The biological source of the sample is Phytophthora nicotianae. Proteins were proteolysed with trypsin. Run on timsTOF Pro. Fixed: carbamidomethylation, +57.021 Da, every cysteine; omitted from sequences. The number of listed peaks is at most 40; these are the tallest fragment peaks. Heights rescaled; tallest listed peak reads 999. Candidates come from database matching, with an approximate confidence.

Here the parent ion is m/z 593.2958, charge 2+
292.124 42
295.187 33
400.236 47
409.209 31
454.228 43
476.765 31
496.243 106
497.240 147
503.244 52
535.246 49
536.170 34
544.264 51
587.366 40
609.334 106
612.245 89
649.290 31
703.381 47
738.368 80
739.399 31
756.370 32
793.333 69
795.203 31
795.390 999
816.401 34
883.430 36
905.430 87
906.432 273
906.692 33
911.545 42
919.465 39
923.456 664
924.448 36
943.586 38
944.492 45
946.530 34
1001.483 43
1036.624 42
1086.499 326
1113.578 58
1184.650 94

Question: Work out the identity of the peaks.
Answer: 409.209 y3+, 496.243 y4+, 609.334 y5+, 738.368 y6+, 795.390 y7+, 923.456 y8+, 1086.499 y9+, 905.430 y8-H2O+, 906.432 y8-NH3+, 535.246 y9-NH3++

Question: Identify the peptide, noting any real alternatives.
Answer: VYQGEISDFK
Reliability: 99%
Close rivals: n/a

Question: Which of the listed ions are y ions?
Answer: y3, y4, y5, y6, y7, y8 and y9.

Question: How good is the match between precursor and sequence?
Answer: Calculation gives m/z 593.2930, hence an error of +4.8 ppm.